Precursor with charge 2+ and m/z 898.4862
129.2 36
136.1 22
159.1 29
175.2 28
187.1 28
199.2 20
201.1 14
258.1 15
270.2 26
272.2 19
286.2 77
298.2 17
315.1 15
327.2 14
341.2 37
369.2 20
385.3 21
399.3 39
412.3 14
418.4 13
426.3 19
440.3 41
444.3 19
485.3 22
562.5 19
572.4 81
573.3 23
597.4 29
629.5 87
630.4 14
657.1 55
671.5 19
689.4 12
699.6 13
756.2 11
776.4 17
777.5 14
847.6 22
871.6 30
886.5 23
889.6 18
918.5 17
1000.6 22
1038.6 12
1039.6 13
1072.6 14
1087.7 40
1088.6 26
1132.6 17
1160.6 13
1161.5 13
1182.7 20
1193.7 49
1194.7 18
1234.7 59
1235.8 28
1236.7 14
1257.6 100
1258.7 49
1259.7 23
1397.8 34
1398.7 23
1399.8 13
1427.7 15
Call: DAVLYFSESLVPTARK (confidence 0.99)
Mods: none | Monoisotopic mass: 1794.9516 Da | Error: +3.5 ppm | Share of listed intensity explained: 40% | Backbone bonds with an ion: 9 of 15 | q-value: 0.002 | Protein match: Stalled ribosome sensor GCN1 (GCN1, Q92616) | Location: 1997-2012 | Residues whose order the peaks leave open: D1-A2, S9-L10, P12-K16
Interpreted peaks:
y5	572.4
y6	671.5
y8	871.6
y9	1000.6
y10	1087.7
y11	1234.7
y12	1397.8
y12++	699.6
y13++	756.2
b2	187.1
b3	286.2
b4	399.3
b5	562.5
y1-H2O	129.2
a2	159.1
a3	258.1
parent-H2O++	889.6
Imm-Y	136.1
y5 M+1	573.3
y10 M+1	1088.6
y11 M+1	1235.8
y12 M+1	1398.7

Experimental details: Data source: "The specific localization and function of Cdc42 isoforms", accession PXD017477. Organism: Homo sapiens. Sample details: strain: HEK; material: cell lysate; extract: GFP-Trap immunoprecipitation, on-bead trypsin/LysC digest; time: 2 days after transfection. Digestion: trypsin. Instrument used: Orbitrap Fusion. Fragmentation used: HCD. MS2 resolution: low (0.5 m/z tolerance).